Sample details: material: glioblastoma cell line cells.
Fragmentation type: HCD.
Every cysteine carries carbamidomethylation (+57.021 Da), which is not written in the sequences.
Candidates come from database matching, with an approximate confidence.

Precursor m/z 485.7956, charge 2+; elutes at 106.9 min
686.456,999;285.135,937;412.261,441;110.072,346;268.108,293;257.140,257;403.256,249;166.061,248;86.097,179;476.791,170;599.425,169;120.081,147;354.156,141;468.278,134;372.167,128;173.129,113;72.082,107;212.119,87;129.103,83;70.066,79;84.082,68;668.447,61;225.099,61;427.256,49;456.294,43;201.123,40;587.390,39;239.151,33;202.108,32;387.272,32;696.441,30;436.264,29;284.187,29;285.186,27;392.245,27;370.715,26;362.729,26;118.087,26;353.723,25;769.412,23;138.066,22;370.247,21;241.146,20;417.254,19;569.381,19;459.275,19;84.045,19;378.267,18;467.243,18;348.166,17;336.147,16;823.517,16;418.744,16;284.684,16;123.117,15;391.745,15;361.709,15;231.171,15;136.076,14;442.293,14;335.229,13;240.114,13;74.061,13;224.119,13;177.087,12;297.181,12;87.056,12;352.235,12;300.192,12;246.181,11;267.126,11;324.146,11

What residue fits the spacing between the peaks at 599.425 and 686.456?
Here the gap is 87.031, a match for serine (S) with its residue mass of 87.032.

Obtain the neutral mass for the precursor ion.
Computed: 969.577 Da. Method: (m/z − 1.00728) × 2.

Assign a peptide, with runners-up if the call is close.
* FHSIVRLV [very high, 99%]

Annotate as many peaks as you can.
| m/z | ion |
|---|---|
| 72.082 | V immonium |
| 86.097 | L/I immonium |
| 110.072 | H immonium |
| 118.087 | y1 |
| 120.081 | F immonium |
| 173.129 | int(SI-CO) |
| 201.123 | int(SI) |
| 225.099 | int(HS) |
| 231.171 | y2 |
| 257.140 | a2 |
| 267.126 | b2-H2O |
| 285.135 | b2 |
| 300.192 | int(SIV) |
| 354.156 | b3-H2O |
| 361.709 | b6-H2O++ |
| 370.247 | y3-NH3 |
| 370.715 | b6++ |
| 372.167 | b3 |
| 387.272 | y3 |
| 403.256 | y7-H2O++ |
| 412.261 | y7++ |
| 418.744 | b7-NH3++ |
| 427.256 | b7++ |
| 456.294 | int(SIVR) |
| 467.243 | b4-H2O |
| 476.791 | precursor-H2O++ |
| 599.425 | y5 |
| 668.447 | y6-H2O |
| 686.456 | y6 |
| 823.517 | y7 |

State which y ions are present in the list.
y1, y2, y3, y5, y6 and y7.

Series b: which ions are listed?
b2, b3, b6 and b7.

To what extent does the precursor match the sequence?
The deviation from the calculated m/z of 485.7953 is +0.7 ppm.